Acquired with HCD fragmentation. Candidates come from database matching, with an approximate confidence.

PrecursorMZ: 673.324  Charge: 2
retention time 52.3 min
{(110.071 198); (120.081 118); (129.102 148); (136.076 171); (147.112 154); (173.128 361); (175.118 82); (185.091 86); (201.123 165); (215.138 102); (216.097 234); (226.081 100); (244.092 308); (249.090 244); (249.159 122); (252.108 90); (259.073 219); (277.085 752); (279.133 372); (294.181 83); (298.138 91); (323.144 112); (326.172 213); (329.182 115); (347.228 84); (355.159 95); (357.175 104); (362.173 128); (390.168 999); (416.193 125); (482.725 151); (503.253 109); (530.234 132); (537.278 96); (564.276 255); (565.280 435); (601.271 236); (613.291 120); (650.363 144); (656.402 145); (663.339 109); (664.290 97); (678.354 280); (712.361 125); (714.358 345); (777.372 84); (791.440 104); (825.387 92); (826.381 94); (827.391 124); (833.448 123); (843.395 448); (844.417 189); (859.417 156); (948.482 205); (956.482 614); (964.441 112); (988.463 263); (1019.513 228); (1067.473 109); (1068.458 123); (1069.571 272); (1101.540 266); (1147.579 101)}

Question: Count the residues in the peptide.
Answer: It contains 11 residues.

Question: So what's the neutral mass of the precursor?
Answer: The calculation (m/z − 1.00728) × 2 returns 1344.633 Da.

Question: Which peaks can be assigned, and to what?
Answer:
- 110.071: imm. H
- 136.076: imm. Y
- 249.090: a2
- 252.108: int(NH)
- 259.073: b2-H2O
- 277.085: b2
- 279.133: y2
- 323.144: int(ANH)
- 326.172: b3-CH4SO
- 362.173: a3
- 390.168: b3
- 416.193: y3
- 503.253: b4
- 530.234: y4
- 601.271: y5
- 714.358: y6
- 825.387: y7-H2O
- 843.395: y7
- 956.482: y8
- 1069.571: y9

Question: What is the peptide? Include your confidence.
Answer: M[Oxidation]EIIELANHPY - 99%

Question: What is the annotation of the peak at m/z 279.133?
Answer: The peak at m/z 279.133 is assigned to y2, which represents the last 2 residues (PY), charge 1+.

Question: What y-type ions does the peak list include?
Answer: y2, y3, y4, y5, y6, y7, y8 and y9.